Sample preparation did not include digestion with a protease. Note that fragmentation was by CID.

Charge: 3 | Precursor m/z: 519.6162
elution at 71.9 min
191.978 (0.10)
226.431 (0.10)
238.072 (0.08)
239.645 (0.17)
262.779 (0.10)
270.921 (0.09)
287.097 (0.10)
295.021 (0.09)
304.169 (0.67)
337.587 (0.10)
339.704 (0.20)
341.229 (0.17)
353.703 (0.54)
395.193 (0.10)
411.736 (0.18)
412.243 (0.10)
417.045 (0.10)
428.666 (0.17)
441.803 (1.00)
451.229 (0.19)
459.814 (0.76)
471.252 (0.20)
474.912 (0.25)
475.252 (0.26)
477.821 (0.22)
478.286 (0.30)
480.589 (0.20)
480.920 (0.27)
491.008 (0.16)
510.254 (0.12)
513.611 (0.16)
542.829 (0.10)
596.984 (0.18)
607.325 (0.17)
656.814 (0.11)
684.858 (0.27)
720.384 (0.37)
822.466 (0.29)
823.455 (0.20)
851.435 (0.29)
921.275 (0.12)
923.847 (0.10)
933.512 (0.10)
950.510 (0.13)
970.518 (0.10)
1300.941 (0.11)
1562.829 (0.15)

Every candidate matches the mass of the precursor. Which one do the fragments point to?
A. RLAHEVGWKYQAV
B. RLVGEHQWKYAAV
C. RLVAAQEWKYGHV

A, which is RLAHEVGWKYQAV. Matched b and y ions stand at 11 for A, 2 for B and 1 for C.

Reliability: 99%
Assignments: 304.169 b(5)^2, 353.703 b(6)^2, 720.384 b(12)^2, 478.286 b(4), 851.435 y(7), 684.858 b(11)^2, 475.252 b(8)^2, 451.229 internal LAHE, 239.645 b(4)^2, 607.325 b(5), 341.229 b(3), 513.611 prec-H2O^3, 950.510 y(8)